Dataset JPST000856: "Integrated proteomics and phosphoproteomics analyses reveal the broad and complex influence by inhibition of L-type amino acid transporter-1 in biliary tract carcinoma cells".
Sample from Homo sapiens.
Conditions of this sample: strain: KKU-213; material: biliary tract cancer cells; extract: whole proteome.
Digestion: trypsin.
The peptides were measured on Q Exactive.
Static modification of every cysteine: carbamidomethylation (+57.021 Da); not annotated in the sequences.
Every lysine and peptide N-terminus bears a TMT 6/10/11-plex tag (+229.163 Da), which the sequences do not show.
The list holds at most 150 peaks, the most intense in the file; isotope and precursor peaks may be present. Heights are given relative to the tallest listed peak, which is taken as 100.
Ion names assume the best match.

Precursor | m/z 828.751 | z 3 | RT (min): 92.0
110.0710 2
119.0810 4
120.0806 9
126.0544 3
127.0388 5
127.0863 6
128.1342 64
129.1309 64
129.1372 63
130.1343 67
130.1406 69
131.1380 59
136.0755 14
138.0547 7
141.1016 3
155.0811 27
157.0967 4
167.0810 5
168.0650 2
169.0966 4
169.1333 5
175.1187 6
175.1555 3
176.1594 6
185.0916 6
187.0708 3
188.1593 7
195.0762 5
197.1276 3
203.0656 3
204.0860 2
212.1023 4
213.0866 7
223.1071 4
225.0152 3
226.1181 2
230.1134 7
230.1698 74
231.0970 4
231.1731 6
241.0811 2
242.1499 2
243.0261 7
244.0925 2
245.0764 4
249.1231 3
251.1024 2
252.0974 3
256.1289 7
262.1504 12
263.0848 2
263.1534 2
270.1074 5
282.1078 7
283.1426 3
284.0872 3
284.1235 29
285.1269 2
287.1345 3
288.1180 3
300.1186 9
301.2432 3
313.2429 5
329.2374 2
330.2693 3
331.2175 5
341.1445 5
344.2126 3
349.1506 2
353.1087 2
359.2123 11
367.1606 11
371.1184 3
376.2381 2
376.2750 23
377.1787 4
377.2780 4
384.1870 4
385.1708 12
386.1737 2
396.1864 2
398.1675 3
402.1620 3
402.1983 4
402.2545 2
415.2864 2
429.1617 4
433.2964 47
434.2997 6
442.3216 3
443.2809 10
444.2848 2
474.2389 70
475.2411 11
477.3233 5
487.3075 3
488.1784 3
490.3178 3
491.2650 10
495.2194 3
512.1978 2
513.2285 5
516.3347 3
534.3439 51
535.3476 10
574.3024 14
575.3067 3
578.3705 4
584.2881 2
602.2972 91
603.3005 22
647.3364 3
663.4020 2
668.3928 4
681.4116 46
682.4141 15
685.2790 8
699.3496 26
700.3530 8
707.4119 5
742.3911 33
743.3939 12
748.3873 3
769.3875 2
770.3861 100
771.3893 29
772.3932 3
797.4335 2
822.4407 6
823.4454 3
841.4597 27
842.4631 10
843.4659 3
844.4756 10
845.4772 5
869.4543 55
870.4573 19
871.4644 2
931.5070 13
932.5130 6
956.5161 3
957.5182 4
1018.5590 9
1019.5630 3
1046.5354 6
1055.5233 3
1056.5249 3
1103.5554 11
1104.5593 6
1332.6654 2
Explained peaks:
mz,ion
376.2750,y1 +K
433.2964,y2 +G
534.3439,y3 +T
681.4116,y4 +F
844.4756,y5 +Y
931.5070,y6 +S
1046.5354,y7 +D
1103.5554,y8 +G
1332.6654,y10 +TQ
359.2123,b1 +E
474.2389,b2 +D
602.2972,b3 +Q
699.3496,b4 +P
770.3861,b5 +A
869.4543,b6 +V
415.2864,y2-18
516.3347,y3-18
663.4020,y4-18
584.2881,b3-18
331.2175,a1
574.3024,a3
742.3911,a5
841.4597,a6
127.0863,PG-28 internal
141.1016,PA-28 internal
155.0811,PG internal
169.0966,PA internal
169.1333,VP-28 internal
187.0708,GE internal
197.1276,VP internal
203.0656,DS internal
212.1023,TQ-18 internal
213.0866,ET-18 internal
223.1071,SY-28 internal
226.1181,QP internal
230.1134,TQ internal
231.0970,ET internal
244.0925,DQ internal
249.1231,FT internal
251.1024,SY internal
270.1074,GET-18 internal
284.1235,PGE internal
287.1345,TQG internal
288.1180,GET internal
341.1445,DQP internal
385.1708,PGET internal
398.1675,SYF internal
402.1620,TQGD internal
513.2285,PGETQ internal
120.0806,imm F
136.0755,imm Y
230.1698,intact tag
128.1342,tag reporter
129.1309,tag reporter
129.1372,tag reporter
130.1343,tag reporter
130.1406,tag reporter
131.1380,tag reporter
231.1731,intact tag M+1
285.1269,PGE internal M+1
377.2780,y1 M+1
386.1737,PGET internal M+1
434.2997,y2 M+1
475.2411,b2 M+1
535.3476,y3 M+1
575.3067,a3 M+1
603.3005,b3 M+1
682.4141,y4 M+1
700.3530,b4 M+1
743.3939,a5 M+1
771.3893,b5 M+1
772.3932,b5 M+2
842.4631,a6 M+1
843.4659,a6 M+2
845.4772,y5 M+1
870.4573,b6 M+1
871.4644,b6 M+2
932.5130,y6 M+1
1104.5593,y8 M+1
Putative IDs:
1) EDQPAVPGETQGDSYFTGK (confidence 0.99)
Mods: only the fixed ones
Molecular formula: C103[13C]8H168N24[15N]2O38
Theoretical neutral mass: 2483.2222 Da
Backbone bonds with an ion: 15 of 18
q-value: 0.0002
Source protein: WD repeat-containing protein 3 (WDR3, Q9UNX4)
Protein positions: 730-748
Protein's organism: Homo sapiens
Order not shown by the fragments: P7-E9, T10-Q11